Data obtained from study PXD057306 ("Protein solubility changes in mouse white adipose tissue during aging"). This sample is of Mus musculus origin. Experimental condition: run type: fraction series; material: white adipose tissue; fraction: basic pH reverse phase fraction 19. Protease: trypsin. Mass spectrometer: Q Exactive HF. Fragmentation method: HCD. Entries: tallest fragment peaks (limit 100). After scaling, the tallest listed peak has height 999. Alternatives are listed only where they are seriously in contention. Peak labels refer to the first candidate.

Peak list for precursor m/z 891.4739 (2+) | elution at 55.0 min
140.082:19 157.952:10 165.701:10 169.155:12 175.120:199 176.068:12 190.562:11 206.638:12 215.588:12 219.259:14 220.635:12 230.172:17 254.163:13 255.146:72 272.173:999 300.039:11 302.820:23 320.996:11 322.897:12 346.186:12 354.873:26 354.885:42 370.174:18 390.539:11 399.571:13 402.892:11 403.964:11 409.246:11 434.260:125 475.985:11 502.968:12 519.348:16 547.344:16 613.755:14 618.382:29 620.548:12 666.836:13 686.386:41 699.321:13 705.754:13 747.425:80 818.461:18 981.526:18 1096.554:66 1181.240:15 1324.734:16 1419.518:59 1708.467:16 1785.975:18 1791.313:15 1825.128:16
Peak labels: 175.120 -> y(1) | 272.173 -> y(2) | 686.386 -> y(6) | 434.260 -> b(1) | 547.344 -> b(2) | 618.382 -> b(3) | 747.425 -> b(4) | 818.461 -> b(5) | 981.526 -> b(6) | 1096.554 -> b(7) | 254.163 -> y(2)-H2O | 255.146 -> y(2)-NH3 | 370.174 -> y(3)-NH3 | 519.348 -> a(2)
Peptide call: (tmtpro)-EIAEAYDVLSDPR
Est. probability: 99%
Lower-ranked matches: -
Modified residues: a TMTpro tag on the N-terminus
Precursor mass error: +9.2 ppm
Share of listed intensity explained: 75%
Bonds covered: 9 of 12
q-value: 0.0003
From protein: DnaJ homolog subfamily B member 1 (Dnajb1, Q9QYJ3)
Precursor neutral mass: 1780.933 Da